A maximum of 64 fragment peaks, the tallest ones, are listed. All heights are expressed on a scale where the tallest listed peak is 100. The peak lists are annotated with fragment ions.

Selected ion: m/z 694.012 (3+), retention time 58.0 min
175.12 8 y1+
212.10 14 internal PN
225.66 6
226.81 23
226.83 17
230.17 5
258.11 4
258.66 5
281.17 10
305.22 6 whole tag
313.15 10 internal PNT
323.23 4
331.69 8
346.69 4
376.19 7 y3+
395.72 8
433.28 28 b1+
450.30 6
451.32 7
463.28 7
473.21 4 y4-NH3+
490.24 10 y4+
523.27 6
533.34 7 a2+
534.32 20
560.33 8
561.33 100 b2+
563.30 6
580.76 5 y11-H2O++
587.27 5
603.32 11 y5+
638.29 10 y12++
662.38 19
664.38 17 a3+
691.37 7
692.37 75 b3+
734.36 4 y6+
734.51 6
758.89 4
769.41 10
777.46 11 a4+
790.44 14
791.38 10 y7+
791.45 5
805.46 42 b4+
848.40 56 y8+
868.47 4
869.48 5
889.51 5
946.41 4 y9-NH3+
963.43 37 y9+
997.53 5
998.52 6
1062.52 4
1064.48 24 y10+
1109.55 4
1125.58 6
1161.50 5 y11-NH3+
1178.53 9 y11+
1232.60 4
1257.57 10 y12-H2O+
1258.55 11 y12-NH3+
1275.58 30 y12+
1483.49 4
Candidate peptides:
* [TMTpro]-QQMLPNTN[Deamidated]GGMLNSNR | high, 99%
Mods: a TMTpro tag on the N-terminus and deamidation on N8
Molecular formula: C78[13C]7H143N25[15N]2O29S2
Calculated monoisotopic mass: 2079.0162 Da
Matched intensity: 68%
Backbone bonds with an ion: 14 of 15
Precursor neutral mass: 2079.014 Da

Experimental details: Proteins were subjected to digestion with trypsin. Instrument | Orbitrap Fusion Lumos.